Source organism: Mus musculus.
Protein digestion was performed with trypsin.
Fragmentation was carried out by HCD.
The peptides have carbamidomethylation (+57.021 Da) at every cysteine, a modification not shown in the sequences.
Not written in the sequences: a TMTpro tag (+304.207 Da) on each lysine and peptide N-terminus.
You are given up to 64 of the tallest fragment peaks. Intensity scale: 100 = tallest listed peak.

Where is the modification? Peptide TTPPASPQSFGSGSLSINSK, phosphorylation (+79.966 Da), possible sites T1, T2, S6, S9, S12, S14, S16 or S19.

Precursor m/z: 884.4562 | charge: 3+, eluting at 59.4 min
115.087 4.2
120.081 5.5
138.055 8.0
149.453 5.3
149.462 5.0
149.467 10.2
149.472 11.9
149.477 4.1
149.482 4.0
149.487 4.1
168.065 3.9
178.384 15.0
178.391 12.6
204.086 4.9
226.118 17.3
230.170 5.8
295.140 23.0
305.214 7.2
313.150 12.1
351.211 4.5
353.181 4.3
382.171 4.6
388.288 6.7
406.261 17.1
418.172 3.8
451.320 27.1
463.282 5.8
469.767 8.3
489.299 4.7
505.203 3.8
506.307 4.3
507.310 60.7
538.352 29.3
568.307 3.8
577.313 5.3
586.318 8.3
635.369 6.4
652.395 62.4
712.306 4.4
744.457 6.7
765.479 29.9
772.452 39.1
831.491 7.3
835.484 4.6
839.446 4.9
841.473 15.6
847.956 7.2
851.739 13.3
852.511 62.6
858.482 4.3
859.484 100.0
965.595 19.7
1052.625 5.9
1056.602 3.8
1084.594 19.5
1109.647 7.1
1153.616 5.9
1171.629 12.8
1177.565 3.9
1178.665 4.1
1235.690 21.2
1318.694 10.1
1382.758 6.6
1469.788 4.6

The site of modification is S12; the peptide is TTPPASPQSFGS(ph)GSLSINSK. The ions y7 at 1052.625 and y8 at 1109.647 fit S12 and not S14. Fits S12, not S9: b9 at 1171.629 and b10 at 1318.694. y5 at 852.511, y6 at 965.595 and y8 at 1109.647 can be matched with the modification on S12, but not with it on S16.

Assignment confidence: very high
Ion assignments: immonium F 120.081 | internal PQ 226.118 | internal SPQ-H2O 295.140 | whole tag 305.214 | internal SPQ 313.150 | internal PPAS 353.181 | b1 406.261 | y1 451.320 | b2-H2O 489.299 | b2 507.310 | y2 538.352 | y3-NH3 635.369 | y3 652.395 | a5 744.457 | y4 765.479 | b5 772.452 | a6 831.491 | y5-NH3 835.484 | b6-H2O 841.473 | y14-H3PO4^2 847.956 | y5 852.511 | b6 859.484 | y6 965.595 | y7 1052.625 | a8 1056.602 | b8 1084.594 | y8 1109.647 | b9-H2O 1153.616 | b9 1171.629 | y9-H3PO4 1178.665 | y10-H3PO4 1235.690 | b10 1318.694 | y11-H3PO4 1382.758 | y12-H3PO4 1469.788